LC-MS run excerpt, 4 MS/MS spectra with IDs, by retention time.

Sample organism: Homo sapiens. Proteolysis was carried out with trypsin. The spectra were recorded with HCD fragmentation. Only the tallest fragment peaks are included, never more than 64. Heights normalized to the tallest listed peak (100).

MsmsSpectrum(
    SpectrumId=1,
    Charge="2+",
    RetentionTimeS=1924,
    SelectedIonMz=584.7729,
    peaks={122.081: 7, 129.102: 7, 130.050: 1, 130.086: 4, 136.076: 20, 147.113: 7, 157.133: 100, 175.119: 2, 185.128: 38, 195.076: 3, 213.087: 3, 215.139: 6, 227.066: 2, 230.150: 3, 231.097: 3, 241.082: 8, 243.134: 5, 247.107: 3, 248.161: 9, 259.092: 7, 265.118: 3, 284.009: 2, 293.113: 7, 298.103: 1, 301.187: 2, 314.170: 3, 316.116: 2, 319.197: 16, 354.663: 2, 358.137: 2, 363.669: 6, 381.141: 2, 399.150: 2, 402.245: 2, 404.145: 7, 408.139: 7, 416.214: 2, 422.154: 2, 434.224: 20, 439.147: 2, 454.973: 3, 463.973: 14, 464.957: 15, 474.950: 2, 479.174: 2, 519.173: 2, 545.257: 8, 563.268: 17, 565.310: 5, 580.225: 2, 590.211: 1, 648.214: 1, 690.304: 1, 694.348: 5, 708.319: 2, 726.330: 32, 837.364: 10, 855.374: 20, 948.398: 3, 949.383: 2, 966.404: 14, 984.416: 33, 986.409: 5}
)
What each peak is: y1 +K at 147.113; y2 +T at 248.161; y3 +A at 319.197; y4 +N[+0.9840] at 434.224; y5 +E at 563.268; y6 +Y at 726.330; y6++ at 363.669; y7 +E at 855.374; y8 +E at 984.416; b2 +AL at 185.128; b3 +E at 314.170; y1-H2O at 129.102; y1-NH3 at 130.086; y2-H2O at 230.150; y3-H2O at 301.187; y4-H2O at 416.214; y5-H2O at 545.257; y6-H2O at 708.319; y6-H2O++ at 354.663; y7-H2O at 837.364; y8-H2O at 966.404; a2 at 157.133; internal LE-CO at 215.139; internal EE-CO at 231.097; internal EE-H2O at 241.082; internal LE at 243.134; internal EE at 259.092; internal EY-CO at 265.118; internal EY at 293.113; internal EN[+0.9840]A-H2O at 298.103; internal EN[+0.9840]A at 316.116; internal EEY-H2O at 404.145; internal YEN[+0.9840] at 408.139; internal EEY at 422.154; internal YEN[+0.9840]A at 479.174; immonium Y at 136.076
Possible peptides:
#1 ALEEYEN[+0.9840]ATK (secure, 99%)
Cleavages seen: 8 of 9

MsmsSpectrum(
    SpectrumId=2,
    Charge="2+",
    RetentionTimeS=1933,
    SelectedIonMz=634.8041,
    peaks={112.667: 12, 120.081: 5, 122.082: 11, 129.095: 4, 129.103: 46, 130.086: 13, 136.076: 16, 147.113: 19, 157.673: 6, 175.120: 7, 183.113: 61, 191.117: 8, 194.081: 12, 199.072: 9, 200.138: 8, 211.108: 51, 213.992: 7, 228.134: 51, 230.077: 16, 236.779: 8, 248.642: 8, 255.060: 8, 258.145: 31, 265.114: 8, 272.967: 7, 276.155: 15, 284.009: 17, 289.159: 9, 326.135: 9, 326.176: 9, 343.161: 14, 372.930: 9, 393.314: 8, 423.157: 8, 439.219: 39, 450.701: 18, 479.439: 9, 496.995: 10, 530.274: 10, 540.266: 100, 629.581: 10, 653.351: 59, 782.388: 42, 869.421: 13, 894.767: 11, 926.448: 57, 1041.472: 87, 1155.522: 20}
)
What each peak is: y1 +K at 147.113; y2 +E at 276.155; y3 +Y at 439.219; y4 +T at 540.266; y5 +I at 653.351; y6 +Q[+0.9840] at 782.388; y7 +S at 869.421; y8 +G at 926.448; y9 +D at 1041.472; y10 +N at 1155.522; b2 +LN at 228.134; b3 +D at 343.161; y1-H2O at 129.103; y1-NH3 at 130.086; y2-H2O at 258.145; b2-NH3 at 211.108; b3-NH3 at 326.135; a2 at 200.138; internal ND at 230.077; immonium Y at 136.076
Possible peptides:
#1 LNDGSQ[+0.9840]ITYEK (secure, 99%)
Cleavages seen: 10 of 10

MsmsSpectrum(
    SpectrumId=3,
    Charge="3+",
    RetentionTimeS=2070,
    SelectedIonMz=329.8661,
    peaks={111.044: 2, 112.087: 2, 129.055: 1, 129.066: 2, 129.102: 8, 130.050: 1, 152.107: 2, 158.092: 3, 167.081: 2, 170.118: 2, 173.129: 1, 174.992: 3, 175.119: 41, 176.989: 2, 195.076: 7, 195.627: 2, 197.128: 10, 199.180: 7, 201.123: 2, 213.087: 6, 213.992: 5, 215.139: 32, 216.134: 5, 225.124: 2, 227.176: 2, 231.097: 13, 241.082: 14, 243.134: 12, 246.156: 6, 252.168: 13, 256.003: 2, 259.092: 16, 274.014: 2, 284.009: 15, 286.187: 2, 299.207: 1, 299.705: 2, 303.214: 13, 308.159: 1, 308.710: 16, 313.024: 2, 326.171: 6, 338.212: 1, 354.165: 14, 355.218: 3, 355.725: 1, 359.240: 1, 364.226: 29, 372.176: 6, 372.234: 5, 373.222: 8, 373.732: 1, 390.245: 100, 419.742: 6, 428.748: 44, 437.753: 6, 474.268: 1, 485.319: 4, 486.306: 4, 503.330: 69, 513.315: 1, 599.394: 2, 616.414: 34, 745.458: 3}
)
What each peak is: y1 +R at 175.119; y2 +K at 303.214; y3 +S at 390.245; y3++ at 195.627; y4 +L at 503.330; y4++ at 252.168; y5 +L at 616.414; y5++ at 308.710; y6 +E at 745.458; y7++ +E at 437.753; b2 +LE at 243.134; b3 +E at 372.176; y1-NH3 at 158.092; y2-NH3 at 286.187; y3-H2O at 372.234; y3-NH3 at 373.222; y4-H2O at 485.319; y4-NH3 at 486.306; y5-H2O++ at 299.705; y6-H2O++ at 364.226; y7-H2O++ at 428.748; b2-H2O at 225.124; b3-H2O at 354.165; a2 at 215.139; internal LS-CO at 173.129; internal LL-CO at 199.180; internal LS at 201.123; internal SK at 216.134; internal LL at 227.176; internal EE-CO at 231.097; internal EE-H2O at 241.082; internal EE at 259.092; immonium R-NH3 at 112.087
Possible peptides:
#1 LEELLSKR (secure, 99%)
Cleavages seen: 7 of 7

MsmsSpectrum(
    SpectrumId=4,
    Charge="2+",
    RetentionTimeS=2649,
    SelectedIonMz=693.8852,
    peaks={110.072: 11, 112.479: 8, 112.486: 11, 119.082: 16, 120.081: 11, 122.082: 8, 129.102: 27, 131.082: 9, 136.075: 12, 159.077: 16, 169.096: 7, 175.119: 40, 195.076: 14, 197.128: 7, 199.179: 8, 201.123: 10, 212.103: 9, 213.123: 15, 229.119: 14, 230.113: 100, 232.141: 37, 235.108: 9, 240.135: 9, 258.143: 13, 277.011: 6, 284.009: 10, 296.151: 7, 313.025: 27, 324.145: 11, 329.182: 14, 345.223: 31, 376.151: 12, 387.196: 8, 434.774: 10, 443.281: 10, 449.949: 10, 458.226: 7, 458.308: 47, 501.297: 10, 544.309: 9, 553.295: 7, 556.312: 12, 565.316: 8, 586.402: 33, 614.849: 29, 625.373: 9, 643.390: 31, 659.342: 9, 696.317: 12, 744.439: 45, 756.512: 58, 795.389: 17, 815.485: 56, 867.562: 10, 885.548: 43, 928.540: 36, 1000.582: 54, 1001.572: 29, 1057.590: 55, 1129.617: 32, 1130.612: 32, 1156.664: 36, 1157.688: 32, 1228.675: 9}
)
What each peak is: y1 +R at 175.119; y3 +GL at 345.223; y4 +L at 458.308; y6 +GQ at 643.390; y7 +T at 744.439; y8 +A at 815.485; y9 +L at 928.540; y10 +E at 1057.590; y11 +V at 1156.664; b2 +TQ at 230.113; b3 +V at 329.182; b4 +E at 458.226; b2-H2O at 212.103; b5-H2O at 553.295
Possible peptides:
#1 TQVELATGQLGLR with an M+1 precursor (probable, 90%)
Cleavages seen: 9 of 12